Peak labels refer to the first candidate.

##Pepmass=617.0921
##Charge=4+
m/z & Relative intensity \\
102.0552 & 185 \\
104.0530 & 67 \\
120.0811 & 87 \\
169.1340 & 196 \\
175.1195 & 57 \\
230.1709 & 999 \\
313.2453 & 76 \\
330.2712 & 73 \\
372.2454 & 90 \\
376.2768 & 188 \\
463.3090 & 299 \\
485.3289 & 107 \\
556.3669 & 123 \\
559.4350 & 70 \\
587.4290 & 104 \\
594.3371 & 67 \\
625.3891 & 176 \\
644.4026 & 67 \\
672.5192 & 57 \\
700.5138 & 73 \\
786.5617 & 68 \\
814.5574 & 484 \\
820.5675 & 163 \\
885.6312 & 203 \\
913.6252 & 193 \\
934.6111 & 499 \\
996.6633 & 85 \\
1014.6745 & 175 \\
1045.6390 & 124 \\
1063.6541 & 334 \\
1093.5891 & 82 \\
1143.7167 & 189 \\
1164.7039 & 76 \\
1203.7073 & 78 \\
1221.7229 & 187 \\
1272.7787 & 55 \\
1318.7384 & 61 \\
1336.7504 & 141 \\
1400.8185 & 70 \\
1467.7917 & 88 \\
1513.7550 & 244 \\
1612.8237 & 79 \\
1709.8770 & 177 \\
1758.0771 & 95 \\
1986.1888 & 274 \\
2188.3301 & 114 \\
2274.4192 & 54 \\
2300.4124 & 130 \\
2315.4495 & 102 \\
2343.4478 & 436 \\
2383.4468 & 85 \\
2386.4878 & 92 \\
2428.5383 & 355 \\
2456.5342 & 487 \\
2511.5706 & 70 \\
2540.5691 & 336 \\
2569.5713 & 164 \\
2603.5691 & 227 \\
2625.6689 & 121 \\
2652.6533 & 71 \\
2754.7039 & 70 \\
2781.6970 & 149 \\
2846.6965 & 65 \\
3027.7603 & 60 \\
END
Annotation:
175.1195,y1 +R
594.3371,y6
1093.5891,y12
1513.7550,y16
1612.8237,y17 +V
1709.8770,y18 +P
372.2454,b2 +(tmt)-AA
485.3289,b3 +I
556.3669,b4 +A
625.3891,b5-H2O
102.0552,immonium E
120.0811,immonium F
230.1709,whole tag
Best hit: (tmt)-AAIASIPVGSFEAGASGRPGPAPR [90%]
PTMs: a TMT 6/10/11-plex tag on the N-terminus | Chemical formula: C106[13C]4H178N31[15N]O32 | Monoisotopic mass: 2464.3389 Da | Share of listed intensity explained: 23% | Cleavages seen: 9 of 23 | Source protein: Protein capicua homolog (CIC, Q96RK0) | Protein's organism: Homo sapiens | Observed mass: 2464.339 Da

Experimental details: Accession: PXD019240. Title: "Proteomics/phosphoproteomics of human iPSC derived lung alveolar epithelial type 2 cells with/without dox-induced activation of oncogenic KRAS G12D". Sample organism: Homo sapiens. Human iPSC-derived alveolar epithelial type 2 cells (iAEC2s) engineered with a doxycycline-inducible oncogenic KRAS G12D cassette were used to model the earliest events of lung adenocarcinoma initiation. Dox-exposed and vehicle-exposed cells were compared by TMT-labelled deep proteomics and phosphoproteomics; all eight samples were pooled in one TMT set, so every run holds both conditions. Sample details: strain: iPSC line with NKX2-1 GFP and SFTPC tdTomato reporters; material: iPSC-derived alveolar epithelial type 2 cells; genotype: doxycycline-inducible KRAS G12D in AAVS1; extract: whole proteome; tmt mix: doxycycline vs vehicle. Digestion protease: trypsin. Instrument | Q Exactive HF-X. Note that fragments of known charge are reported as if singly charged.